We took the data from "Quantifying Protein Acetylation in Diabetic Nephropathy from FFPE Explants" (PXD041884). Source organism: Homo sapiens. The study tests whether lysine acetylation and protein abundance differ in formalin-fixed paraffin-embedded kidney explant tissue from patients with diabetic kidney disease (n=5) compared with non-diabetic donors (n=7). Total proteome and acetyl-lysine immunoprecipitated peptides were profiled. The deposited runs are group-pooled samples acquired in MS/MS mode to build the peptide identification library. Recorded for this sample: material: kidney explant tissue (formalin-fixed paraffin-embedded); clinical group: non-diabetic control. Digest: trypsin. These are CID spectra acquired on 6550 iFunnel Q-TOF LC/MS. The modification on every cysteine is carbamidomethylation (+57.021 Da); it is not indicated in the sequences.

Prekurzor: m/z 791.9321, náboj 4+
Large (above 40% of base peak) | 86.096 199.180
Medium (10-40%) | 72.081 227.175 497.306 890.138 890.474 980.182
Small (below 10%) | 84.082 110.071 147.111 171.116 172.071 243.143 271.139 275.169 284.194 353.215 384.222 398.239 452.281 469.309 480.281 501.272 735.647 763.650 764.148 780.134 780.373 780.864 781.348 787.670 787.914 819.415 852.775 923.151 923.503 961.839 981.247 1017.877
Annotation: 147.111 (y1 +K), 275.169 (y2 +Q), 501.272 (y9(2+)), 819.415 (y21(3+)), 890.138 (y23(3+) +LV), 923.151 (y24(3+) +V), 980.182 (y26(3+) +GN), 1017.877 (y27(3+) +L), 227.175 (b2 +LL), 284.194 (b3 +G), 398.239 (b4 +N), 497.306 (b5 +V), 787.914 (y14-NH3(2+)), 480.281 (b5-NH3), 199.180 (a2), 469.309 (a5), 787.670 (precursor-NH3(4+)), 172.071 (internal-GN), 271.139 (internal-GNV), 384.222 (internal-LGNV), 72.081 (imm(V)), 84.082 (imm(K-NH3)), 86.096 (imm(L/I)), 110.071 (imm(H)), 890.474 (y23(3+) 13C)
Likeliest peptide: LLGNVLVCVLAHHFGK(+14.02)E(+14.02)FTPPVQAAYQK, very weak, 30%; or anything else, moderate, 70%
Neutral mass: 3163.699 Da